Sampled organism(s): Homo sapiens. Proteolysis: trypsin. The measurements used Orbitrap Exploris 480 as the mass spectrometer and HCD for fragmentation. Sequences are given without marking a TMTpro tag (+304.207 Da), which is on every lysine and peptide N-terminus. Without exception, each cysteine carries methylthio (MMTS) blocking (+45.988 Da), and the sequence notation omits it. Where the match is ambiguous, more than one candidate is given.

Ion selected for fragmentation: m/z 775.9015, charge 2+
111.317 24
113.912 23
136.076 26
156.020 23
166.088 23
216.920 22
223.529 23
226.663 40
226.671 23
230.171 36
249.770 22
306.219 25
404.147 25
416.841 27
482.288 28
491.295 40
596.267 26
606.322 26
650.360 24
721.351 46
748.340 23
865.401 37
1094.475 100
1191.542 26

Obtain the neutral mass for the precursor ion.
(m/z − 1.00728) × 2 = 1549.788 Da.

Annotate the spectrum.
491.295 b1, 606.322 b2, 721.351 b3, 865.401 b5, 1094.475 b7

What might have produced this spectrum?
WDDSGNDIIVL [99%]

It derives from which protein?
Catenin alpha-1 (CTNNA1, P35221), residues 705 to 715; the same sequence is also encoded elsewhere (other genes: 1).

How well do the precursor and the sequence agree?
A theoretical m/z of 775.9047 puts the error at -4.1 ppm.

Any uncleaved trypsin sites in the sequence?
None.